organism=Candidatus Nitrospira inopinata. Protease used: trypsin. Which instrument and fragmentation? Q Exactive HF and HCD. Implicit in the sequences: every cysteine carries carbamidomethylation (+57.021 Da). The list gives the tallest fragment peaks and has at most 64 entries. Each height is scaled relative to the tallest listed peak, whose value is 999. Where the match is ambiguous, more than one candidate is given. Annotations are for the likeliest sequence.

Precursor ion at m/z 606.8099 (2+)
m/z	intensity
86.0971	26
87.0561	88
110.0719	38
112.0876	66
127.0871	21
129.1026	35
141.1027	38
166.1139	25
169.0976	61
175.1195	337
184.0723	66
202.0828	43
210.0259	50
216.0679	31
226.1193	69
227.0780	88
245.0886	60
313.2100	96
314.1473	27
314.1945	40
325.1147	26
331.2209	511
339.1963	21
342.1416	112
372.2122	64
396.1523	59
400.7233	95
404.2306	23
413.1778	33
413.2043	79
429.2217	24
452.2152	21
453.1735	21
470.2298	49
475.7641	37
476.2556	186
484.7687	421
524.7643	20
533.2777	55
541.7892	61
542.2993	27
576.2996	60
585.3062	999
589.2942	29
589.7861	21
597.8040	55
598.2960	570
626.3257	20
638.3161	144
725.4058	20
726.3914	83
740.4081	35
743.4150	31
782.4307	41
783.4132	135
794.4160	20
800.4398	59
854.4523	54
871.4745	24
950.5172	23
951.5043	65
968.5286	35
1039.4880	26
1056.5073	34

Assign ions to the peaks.
y1 175.1195, y2 331.2209, y6 743.4150, y6^2+ 372.2122, y7 800.4398, y7^2+ 400.7233, y8 871.4745, y9 968.5286, y9^2+ 484.7687, y10^2+ 541.7892, b2 245.0886, b3 342.1416, b4 413.1778, y2-18 313.2100, y2-17 314.1945, y3-17 429.2217, y6-18 725.4058, y6-17 726.3914, y7-18 782.4307, y7-17 783.4132, y8-17 854.4523, y9-18 950.5172, y9-17 951.5043, y9-18^2+ 475.7641, y9-17^2+ 476.2556, y10-17^2+ 533.2777, b2-18 227.0780, b3-17 325.1147, b4-17 396.1523, b5-17 453.1735, a3 314.1473, precursor-18^2+ 597.8040, precursor-17^2+ 598.2960, internal-PA-28 141.1027, internal-PA 169.0976, internal-PAG 226.1193, internal-PSID 413.2043, Imm-L/I 86.0971, Imm-N 87.0561, Imm-R-17 112.0876

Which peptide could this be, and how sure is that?
(carb)-SNPAGPSIDRR (85%)

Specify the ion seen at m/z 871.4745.
The ion at m/z 871.4745 is y8, corresponding to the last 8 residues (AGPSIDRR), charge 1+.

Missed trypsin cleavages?
1 left uncut: after R10.